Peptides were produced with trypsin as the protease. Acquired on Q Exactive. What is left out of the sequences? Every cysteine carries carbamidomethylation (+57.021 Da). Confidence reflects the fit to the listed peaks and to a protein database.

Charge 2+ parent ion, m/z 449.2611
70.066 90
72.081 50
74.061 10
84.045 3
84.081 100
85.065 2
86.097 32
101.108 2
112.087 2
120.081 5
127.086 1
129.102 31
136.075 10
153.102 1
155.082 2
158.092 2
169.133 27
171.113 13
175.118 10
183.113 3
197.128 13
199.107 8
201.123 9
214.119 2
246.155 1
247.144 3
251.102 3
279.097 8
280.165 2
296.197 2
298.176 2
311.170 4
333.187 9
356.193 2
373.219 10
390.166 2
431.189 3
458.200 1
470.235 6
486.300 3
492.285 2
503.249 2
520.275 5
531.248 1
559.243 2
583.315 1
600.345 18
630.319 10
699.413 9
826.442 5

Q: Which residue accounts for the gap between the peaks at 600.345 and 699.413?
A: Measured gap 99.068 versus residue mass 99.068: a match to valine (V).

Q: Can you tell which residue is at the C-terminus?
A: Arginine, R.

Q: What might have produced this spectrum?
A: TPVNLPTR
Probability correct: 99%
Could also be: n/a

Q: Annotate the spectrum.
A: y1 (175.118), y3 (373.219), y4 (486.300), y5 (600.345), y6 (699.413), b2 (199.107), b3 (298.176), y1-NH3 (158.092), y3-NH3 (356.193), y5-NH3 (583.315), b3-H2O (280.165), a1 (74.061), a2 (171.113), internal PV-CO (169.133), internal PV (197.128), internal VN (214.119), internal PVN (311.170), immonium P (70.066), immonium V (72.081), immonium L/I (86.097), immonium R-NH3 (112.087)

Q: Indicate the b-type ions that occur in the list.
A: b2 and b3.

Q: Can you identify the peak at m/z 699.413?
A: The peak at m/z 699.413 is the ion y6, which here means the last 6 residues (VNLPTR), charge 1+.

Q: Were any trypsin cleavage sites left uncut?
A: No missed sites.